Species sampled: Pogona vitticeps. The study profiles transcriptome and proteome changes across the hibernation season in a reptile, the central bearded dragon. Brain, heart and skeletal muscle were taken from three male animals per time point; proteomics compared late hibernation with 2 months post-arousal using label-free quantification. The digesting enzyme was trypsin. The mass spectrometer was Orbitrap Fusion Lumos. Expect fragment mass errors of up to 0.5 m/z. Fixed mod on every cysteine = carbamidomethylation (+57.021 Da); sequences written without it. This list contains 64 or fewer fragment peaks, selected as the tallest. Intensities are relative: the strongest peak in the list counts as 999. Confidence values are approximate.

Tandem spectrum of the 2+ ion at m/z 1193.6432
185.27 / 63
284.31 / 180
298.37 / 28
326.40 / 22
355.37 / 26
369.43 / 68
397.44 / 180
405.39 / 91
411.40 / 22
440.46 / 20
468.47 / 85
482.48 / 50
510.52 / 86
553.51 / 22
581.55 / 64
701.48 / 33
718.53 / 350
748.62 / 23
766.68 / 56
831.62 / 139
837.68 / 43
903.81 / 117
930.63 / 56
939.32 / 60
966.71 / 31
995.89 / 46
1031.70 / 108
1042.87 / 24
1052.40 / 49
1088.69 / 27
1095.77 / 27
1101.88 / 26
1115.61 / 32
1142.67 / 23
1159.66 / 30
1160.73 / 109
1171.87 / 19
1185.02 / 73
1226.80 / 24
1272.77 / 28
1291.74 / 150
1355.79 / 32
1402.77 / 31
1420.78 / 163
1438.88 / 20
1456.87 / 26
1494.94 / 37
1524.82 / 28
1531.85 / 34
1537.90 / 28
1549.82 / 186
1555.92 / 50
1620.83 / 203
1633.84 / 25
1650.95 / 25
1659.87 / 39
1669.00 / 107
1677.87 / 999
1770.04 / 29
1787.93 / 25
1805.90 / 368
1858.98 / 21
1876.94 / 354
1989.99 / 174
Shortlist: {"ALVILAKGAEEMETVIPTDVMR": "99%"}
Mods: none; Elemental formula: C104H180N26O33S2; Calculated mass: 2385.2648 Da; Share of listed intensity explained: 89%; Backbone bonds with an ion: 16 of 21; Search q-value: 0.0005; Organism: Pogona vitticeps; Order not fixed by the main ion series: A1-L2, P17-D19, V20-R22
Peak assignments: 185.27 is b2 | 284.31 is b3 | 369.43 is a4 | 397.44 is b4 | 405.39 is y3 | 482.48 is a5 | 510.52 is b5 | 553.51 is a6 | 581.55 is b6 | 701.48 is y6-NH3 | 718.53 is y6 | 748.62 is b8-H2O | 766.68 is b8 | 831.62 is y7 | 837.68 is b9 | 903.81 is y16++ | 930.63 is y8 | 939.32 is y17++ | 966.71 is b10 | 1031.70 is y9 | 1052.40 is y19++ | 1095.77 is b11 | 1101.88 is y20++ | 1142.67 is y10-H2O | 1160.73 is y10 | 1226.80 is b12 | 1291.74 is y11 | 1355.79 is b13 | 1402.77 is y12-H2O | 1420.78 is y12 | 1438.88 is b14-H2O | 1456.87 is b14 | 1531.85 is y13-H2O | 1537.90 is b15-H2O | 1549.82 is y13 | 1555.92 is b15 | 1620.83 is y14 | 1650.95 is b16-H2O | 1659.87 is y15-H2O | 1669.00 is b16 | 1677.87 is y15 | 1787.93 is y16-H2O | 1805.90 is y16 | 1858.98 is y17-H2O | 1876.94 is y17 | 1989.99 is y18